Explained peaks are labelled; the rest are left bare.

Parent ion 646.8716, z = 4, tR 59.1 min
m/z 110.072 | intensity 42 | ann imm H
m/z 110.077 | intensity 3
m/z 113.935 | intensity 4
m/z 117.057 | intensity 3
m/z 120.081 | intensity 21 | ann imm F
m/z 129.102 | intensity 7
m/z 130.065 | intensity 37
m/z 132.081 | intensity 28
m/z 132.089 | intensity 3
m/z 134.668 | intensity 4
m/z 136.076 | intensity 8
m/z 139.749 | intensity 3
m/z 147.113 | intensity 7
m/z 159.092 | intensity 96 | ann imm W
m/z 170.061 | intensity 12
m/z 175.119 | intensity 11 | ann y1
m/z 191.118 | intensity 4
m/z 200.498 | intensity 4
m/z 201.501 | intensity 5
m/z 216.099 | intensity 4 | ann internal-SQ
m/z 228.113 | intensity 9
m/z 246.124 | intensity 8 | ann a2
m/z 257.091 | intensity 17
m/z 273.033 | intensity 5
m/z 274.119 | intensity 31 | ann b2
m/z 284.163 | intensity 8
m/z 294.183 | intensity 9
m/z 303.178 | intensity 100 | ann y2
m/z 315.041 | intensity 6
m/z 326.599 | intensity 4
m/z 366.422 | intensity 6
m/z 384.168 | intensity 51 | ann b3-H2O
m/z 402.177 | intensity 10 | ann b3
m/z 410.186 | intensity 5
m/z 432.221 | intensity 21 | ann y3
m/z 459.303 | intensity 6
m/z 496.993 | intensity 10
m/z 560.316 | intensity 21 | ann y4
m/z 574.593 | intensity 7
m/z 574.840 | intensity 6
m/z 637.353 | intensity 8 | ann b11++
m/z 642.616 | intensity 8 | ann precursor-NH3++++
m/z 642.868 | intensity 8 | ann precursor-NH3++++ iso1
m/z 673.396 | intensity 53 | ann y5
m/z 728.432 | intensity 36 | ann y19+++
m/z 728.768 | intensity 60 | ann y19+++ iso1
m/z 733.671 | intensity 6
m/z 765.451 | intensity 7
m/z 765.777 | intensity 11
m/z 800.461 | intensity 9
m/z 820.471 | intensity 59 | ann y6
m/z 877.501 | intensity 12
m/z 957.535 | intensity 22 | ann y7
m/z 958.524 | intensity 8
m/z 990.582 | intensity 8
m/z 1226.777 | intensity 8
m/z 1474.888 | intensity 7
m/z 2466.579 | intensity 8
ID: WSQPVHVARVLGALLHFLKEQR (confidence 0.90)
PTMs: none
Molecular formula: C120H190N36O28
Calculated monoisotopic mass: 2583.4550 Da
Matched intensity: 68%
Protein's organism: Homo sapiens

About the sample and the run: The sample was taken from Homo sapiens. Proteolysis: trypsin. Frag. method: HCD.